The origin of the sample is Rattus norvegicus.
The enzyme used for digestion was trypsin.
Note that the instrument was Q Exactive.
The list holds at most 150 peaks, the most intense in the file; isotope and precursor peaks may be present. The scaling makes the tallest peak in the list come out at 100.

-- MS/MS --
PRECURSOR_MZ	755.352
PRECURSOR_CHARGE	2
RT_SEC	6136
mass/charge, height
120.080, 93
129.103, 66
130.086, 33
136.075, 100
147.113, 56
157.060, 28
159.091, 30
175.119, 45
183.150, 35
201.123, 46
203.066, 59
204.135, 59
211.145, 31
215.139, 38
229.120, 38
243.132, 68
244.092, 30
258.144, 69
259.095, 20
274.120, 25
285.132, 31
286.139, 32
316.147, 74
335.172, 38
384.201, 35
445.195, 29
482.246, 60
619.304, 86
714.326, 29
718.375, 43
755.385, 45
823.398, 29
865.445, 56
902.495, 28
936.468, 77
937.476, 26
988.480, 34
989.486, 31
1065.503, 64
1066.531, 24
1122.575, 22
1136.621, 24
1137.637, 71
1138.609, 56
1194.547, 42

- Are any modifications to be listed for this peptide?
  No, none.

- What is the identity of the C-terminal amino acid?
  Lysine (K).

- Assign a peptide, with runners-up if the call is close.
  SDLEEAFVHFMGK (confidence 0.99)

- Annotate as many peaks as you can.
  120.080 = immonium F; 619.304 = y5; 936.468 = y8; 316.147 = b3; 129.103 = y1-H2O; 1065.503 = y9; 482.246 = y4; 204.135 = y2; 203.066 = b2; 865.445 = y7; 147.113 = y1; 201.123 = int(DL-CO); 718.375 = y6; 1194.547 = y10; 335.172 = y3; 229.120 = int(DL); 384.201 = int(FVH); 130.086 = y1-NH3; 445.195 = b4; 937.476 = y8+i; 259.095 = int(EE)

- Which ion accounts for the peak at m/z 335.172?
  That peak, m/z 335.172, is y3: the last 3 residues (MGK), charge 1+.